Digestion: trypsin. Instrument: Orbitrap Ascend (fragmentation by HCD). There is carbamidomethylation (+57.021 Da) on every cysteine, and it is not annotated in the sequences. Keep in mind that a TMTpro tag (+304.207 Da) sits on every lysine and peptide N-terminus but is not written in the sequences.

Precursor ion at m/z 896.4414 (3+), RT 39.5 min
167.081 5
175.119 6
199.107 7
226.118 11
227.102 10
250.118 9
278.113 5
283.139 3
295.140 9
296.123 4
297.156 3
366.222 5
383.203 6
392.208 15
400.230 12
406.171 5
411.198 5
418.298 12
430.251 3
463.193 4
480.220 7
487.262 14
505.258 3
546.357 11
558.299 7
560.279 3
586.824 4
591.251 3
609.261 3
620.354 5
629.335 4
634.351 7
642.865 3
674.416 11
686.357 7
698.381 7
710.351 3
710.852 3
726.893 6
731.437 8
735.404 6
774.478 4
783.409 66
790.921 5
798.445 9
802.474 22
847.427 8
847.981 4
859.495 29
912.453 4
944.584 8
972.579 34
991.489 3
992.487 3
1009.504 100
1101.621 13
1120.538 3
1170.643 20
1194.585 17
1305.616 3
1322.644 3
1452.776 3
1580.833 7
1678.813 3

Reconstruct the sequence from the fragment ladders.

The neutral mass calculated from the precursor m/z 896.4414 and charge 3+ is 2686.302 Da.

y series read C-terminus first; origin at water plus a proton (19.018):
y1 175.119: +156.101 = R
y3 400.230: +225.111 = a mass that would fit P + Q
y4 487.262: +87.032 = S
y5 558.299: +71.037 = A
y6 629.335: +71.036 = A
y7 686.357: +57.022 = G
y8 783.409: +97.052 = P
y9 912.453: +129.044 = E
y10 1009.504: +97.051 = P
y12 1194.585: +185.081 = a mass that would fit A + N, or G + Q
y13 1322.644: +128.059 = Q
Remaining mass between the last y ion and MH+: 1364.67 = residues left unassigned

b series, reading in from the N-terminus, initial value a proton (1.007):
b1 418.298: +417.291 = L/I with the terminal +304.21
b2 546.357: +128.059 = Q
b3 674.416: +128.059 = Q
b4 731.437: +57.021 = G
b5 802.474: +71.037 = A
b6 859.495: +57.021 = G
b7 972.579: +113.084 = L/I
b8 1101.621: +129.042 = E
b 1678.813: +577.192 = residues left unassigned

The complement of y 1322.644 lies 264.05 from b 1101.621: residues left unassigned

Partial sequence: LQQGAGLE{264.05}Q{185.081}PEPGAAS{225.111}R. L stands for leucine or isoleucine, which have the same mass.

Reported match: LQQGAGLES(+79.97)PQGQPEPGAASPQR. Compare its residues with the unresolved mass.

- S(+79.97)P: calculated 264.051, observed 264.05
- GQ: calculated 185.080, observed 185.081
- PQ: calculated 225.111, observed 225.111
Whole peptide: calculated 2686.304 Da, measured 2686.302.

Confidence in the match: almost certain
Interpreted peaks: 175.119 (y1), 199.107 (internal PE-28), 226.118 (internal PQ), 227.102 (internal PE), 283.139 (internal PQG), 297.156 (internal PGAA), 383.203 (y3-17), 392.208 (y8^2), 400.230 (y3), 411.198 (internal PQGQ), 418.298 (b1), 487.262 (y4), 505.258 (y10^2), 546.357 (b2), 558.299 (y5), 560.279 (y11-18^2), 629.335 (y6), 674.416 (b3), 686.357 (y7), 710.351 (y14^2), 710.852 (y14^2 iso1), 731.437 (b4), 774.478 (a5), 783.409 (y8), 802.474 (b5), 859.495 (b6), 912.453 (y9), 944.584 (a7), 972.579 (b7), 991.489 (y10-18), 992.487 (y10-17), 1009.504 (y10), 1101.621 (b8), 1120.538 (y11-17), 1170.643 (b9-98), 1194.585 (y12), 1305.616 (y13-17), 1322.644 (y13), 1452.776 (b12-98), 1580.833 (b13-98), 1678.813 (b13)